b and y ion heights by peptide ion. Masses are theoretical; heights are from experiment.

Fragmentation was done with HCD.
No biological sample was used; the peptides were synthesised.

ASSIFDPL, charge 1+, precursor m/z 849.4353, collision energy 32
(159.076, 30) (b2)
(229.155, 1000) (y2)
(246.108, 140) (b3)
(344.182, 190) (y3)
(359.193, 130) (b4)
(506.261, 30) (b5)
(621.288, 70) (b6)

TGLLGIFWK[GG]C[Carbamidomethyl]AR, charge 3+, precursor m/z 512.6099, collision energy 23
(159.076, 230) (b2)
(175.119, 80) (y1)
(272.160, 520) (b3)
(324.666, 90) (y4(2+))
(385.245, 80) (b4)
(406.187, 150) (y3)
(417.706, 210) (y5(2+))
(442.266, 60) (b5)
(491.240, 540) (y6(2+))
(547.782, 170) (y7(2+))
(555.350, 90) (b6)
(576.293, 750) (y8(2+))
(632.835, 1000) (y9(2+))
(648.325, 190) (y4)
(689.377, 470) (y10(2+))
(702.419, 60) (b7)
(717.887, 350) (y11(2+))
(834.404, 140) (y5)
(981.472, 140) (y6)

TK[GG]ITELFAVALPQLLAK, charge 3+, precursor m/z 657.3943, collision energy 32
(147.113, 30) (y1)
(218.150, 40) (y2)
(331.234, 40) (y3)
(335.218, 90) (y6(2+))
(344.193, 30) (b2)
(391.760, 20) (y7(2+))
(400.729, 30) (b6(2+))
(444.318, 60) (y4)
(457.277, 50) (b3)
(474.263, 140) (b7(2+))
(509.782, 210) (b8(2+))
(558.325, 10) (b4)
(559.316, 80) (b9(2+))
(572.377, 20) (y5)
(594.835, 20) (b10(2+))
(669.429, 1000) (y6)
(687.367, 110) (b5)
(782.513, 230) (y7)
(800.451, 410) (b6)
(853.551, 460) (y8)
(947.520, 160) (b7)
(952.619, 140) (y9)
(1018.557, 440) (b8)
(1023.656, 90) (y10)
(1117.625, 30) (b9)
(1170.724, 10) (y11)
(1188.662, 60) (b10)
(1301.746, 10) (b11)

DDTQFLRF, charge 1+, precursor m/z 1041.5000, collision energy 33
(231.061, 70) (b2)
(322.187, 50) (y2)
(332.109, 100) (b3)
(435.271, 50) (y3)
(460.167, 190) (b4)
(582.340, 50) (y4)
(607.236, 200) (b5)
(710.398, 40) (y5)
(720.320, 30) (b6)
(811.446, 1000) (y6)
(876.421, 110) (b7)
(926.473, 330) (y7)

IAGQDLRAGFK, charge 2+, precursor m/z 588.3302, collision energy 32
(147.113, 150) (y1)
(185.128, 320) (b2)
(242.150, 50) (b3)
(294.181, 60) (y2)
(346.216, 20) (y6(2+))
(351.203, 30) (y3)
(370.208, 30) (b4)
(422.240, 80) (y4)
(467.759, 70) (y8(2+))
(485.235, 50) (b5)
(496.270, 580) (y9(2+))
(531.788, 1000) (y10(2+))
(578.341, 110) (y5)
(691.425, 410) (y6)
(754.421, 40) (b7)
(806.452, 330) (y7)
(825.458, 30) (b8)
(882.479, 90) (b9)
(934.510, 150) (y8)
(991.532, 1000) (y9)
(1029.548, 110) (b10)
(1062.569, 630) (y10)

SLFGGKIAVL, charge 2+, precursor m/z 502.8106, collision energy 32
(132.102, 620) (y1)
(201.123, 1000) (b2)
(231.170, 170) (y2)
(348.192, 80) (b3)
(387.729, 10) (b8(2+))
(402.753, 110) (y8(2+))
(405.213, 30) (b4)
(415.292, 20) (y4)
(462.235, 30) (b5)
(543.386, 50) (y5)
(590.330, 80) (b6)
(600.408, 150) (y6)
(657.429, 690) (y7)
(703.414, 130) (b7)
(774.451, 470) (b8)
(804.498, 840) (y8)
(873.519, 170) (b9)

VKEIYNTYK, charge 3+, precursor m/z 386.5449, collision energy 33
(147.113, 930) (y1)
(206.116, 20) (y3(2+))
(228.171, 400) (b2)
(263.137, 10) (y4(2+))
(310.176, 1000) (y2)
(344.669, 20) (y5(2+))
(357.213, 610) (b3)
(411.224, 510) (y3)
(470.297, 280) (b4)
(525.267, 530) (y4)
(529.779, 40) (y8(2+))
(633.361, 30) (b5)
(688.330, 170) (y5)
(801.414, 80) (y6)
(930.457, 70) (y7)

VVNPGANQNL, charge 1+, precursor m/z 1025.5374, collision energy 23
(488.246, 50) (y4)
(538.298, 70) (b6)
(652.341, 70) (b7)
(713.358, 1000) (y7)
(780.400, 130) (b8)
(827.401, 400) (y8)
(894.443, 90) (b9)